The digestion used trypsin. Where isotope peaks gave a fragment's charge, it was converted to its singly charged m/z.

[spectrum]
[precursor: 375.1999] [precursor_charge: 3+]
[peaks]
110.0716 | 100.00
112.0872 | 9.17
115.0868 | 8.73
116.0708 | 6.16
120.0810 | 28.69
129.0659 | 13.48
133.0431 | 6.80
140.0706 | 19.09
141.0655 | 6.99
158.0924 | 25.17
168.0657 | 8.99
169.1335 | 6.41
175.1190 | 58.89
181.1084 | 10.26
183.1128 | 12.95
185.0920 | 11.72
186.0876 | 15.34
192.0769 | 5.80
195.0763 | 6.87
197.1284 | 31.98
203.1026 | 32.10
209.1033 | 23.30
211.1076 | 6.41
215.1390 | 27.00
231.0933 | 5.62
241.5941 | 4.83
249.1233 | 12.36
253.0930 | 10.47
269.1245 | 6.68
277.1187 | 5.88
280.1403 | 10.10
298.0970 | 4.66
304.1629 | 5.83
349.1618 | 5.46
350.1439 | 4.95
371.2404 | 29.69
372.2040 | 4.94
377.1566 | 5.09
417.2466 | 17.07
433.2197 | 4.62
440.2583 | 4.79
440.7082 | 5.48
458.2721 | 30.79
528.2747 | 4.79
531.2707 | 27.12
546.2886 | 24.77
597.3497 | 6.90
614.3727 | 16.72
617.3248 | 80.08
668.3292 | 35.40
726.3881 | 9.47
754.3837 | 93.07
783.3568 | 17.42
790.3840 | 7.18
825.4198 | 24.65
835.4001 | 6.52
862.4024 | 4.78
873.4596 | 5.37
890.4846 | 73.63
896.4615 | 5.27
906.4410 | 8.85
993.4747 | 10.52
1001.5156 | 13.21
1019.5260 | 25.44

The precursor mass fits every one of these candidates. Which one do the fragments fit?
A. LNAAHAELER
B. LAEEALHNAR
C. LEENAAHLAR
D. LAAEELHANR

Option A.

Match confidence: confident, 99%
Assignments:
mz,ion
110.07,imm H
112.09,imm R-NH3
158.09,y1-NH3
175.12,y1
211.11,b2-NH3
280.14,int AAH
304.16,y2
417.25,y3
528.27,y4-H2O
546.29,y4
617.32,y5
754.38,y6
825.42,y7
896.46,y8
993.47,y9-NH3